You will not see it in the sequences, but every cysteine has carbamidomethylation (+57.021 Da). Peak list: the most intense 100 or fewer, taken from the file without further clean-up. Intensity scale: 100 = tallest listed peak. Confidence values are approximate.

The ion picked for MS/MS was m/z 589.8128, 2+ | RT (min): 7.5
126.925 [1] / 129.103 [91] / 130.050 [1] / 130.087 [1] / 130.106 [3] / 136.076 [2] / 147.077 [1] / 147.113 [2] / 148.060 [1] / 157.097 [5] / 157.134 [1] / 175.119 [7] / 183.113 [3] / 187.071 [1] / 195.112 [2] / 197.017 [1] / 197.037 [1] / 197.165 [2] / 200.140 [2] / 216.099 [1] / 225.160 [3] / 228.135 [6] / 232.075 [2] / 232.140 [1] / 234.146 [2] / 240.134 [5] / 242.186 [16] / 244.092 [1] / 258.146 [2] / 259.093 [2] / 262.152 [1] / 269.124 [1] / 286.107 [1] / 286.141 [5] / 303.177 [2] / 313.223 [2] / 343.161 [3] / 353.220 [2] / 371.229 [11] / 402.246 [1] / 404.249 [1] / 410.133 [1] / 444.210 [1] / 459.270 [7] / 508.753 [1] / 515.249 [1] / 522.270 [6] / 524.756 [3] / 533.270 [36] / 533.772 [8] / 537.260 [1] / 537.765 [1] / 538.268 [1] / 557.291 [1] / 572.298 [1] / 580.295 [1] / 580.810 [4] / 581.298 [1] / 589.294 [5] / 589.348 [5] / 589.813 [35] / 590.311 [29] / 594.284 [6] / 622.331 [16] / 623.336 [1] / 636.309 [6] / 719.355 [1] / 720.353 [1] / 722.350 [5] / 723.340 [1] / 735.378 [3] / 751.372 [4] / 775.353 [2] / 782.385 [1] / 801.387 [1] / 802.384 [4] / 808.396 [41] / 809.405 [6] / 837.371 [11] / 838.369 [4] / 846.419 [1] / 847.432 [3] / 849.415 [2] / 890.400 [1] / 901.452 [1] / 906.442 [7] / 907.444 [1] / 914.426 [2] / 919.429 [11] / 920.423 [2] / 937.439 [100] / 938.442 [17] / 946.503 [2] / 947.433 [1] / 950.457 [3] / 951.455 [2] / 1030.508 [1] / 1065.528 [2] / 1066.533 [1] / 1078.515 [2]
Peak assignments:
m/z 129.103: internal GV-CO
m/z 130.106: internal GV-CO M+1
m/z 136.076: immonium Y
m/z 157.097: internal GV
m/z 175.119: y1
m/z 187.071: internal EG
m/z 200.140: internal VQ-CO
m/z 225.160: b2-NH3
m/z 228.135: internal VQ
m/z 240.134: internal KE-H2O
m/z 242.186: b2
m/z 258.146: internal KE
m/z 303.177: y2
m/z 353.220: b3-H2O
m/z 371.229: b3
m/z 402.246: y3
m/z 444.210: internal KEGE
m/z 459.270: y4
m/z 524.756: y9-NH3^2
m/z 533.270: y9^2
m/z 533.772: y9^2 M+1
m/z 557.291: b5
m/z 580.810: prec-H2O^2
m/z 589.813: prec^2
m/z 590.311: prec^2 M+1
m/z 622.331: y5
m/z 623.336: y5 M+1
m/z 720.353: b6
m/z 751.372: y6
m/z 808.396: y7
m/z 809.405: y7 M+1
m/z 919.429: y8-H2O
m/z 937.439: y8
m/z 938.442: y8 M+1
m/z 1065.528: y9
m/z 1066.533: y9 M+1
First choice: LKEGEYGVQR 99%
Mods: none | Theoretical neutral mass: 1177.6091 Da | Error: +1.6 ppm | Cleavages seen: 9 of 9 | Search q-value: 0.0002 | Observed mass: 1177.611 Da | Order not shown by the fragments: none

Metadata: enzyme=trypsin. Which fragmentation method? HCD.